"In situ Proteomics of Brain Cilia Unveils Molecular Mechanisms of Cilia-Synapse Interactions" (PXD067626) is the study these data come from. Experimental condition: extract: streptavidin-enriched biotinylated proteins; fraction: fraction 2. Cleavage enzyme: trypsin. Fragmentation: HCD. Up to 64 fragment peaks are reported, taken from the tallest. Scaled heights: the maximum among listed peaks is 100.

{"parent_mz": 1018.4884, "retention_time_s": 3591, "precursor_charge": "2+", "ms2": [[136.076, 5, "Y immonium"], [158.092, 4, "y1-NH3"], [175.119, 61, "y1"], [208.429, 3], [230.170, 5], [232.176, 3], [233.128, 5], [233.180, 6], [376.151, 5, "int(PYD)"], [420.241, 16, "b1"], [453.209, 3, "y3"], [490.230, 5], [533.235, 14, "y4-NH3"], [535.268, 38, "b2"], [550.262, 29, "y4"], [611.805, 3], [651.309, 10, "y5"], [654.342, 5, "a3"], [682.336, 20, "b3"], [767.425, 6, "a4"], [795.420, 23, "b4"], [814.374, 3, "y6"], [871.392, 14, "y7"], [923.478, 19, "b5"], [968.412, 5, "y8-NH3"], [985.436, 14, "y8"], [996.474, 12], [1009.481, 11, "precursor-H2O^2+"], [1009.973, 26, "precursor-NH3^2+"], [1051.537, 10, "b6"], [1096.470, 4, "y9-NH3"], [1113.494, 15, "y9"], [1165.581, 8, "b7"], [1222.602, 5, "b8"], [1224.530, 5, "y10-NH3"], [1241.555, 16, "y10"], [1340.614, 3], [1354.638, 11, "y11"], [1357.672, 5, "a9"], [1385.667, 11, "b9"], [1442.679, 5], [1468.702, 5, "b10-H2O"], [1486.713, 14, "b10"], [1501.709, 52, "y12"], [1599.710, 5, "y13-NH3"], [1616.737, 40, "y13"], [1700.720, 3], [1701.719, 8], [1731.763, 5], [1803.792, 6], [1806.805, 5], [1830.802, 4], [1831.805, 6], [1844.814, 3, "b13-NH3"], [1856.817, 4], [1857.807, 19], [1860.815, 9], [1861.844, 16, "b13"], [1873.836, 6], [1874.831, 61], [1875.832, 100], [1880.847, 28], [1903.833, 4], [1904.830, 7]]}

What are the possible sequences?
1. [TMTpro]-DDFLQQNGYTPYDR [99%]

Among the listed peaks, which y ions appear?
y1, y3, y4, y5, y6, y7, y8, y9, y10, y11, y12 and y13.

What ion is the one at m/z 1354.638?
For m/z 1354.638, the assignment is y11: the last 11 residues (LQQNGYTPYDR), charge 1+.

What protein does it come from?
V-type proton ATPase catalytic subunit A (Atp6v1a, P50516), residues 517 to 530.

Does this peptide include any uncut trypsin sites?
The peptide contains none.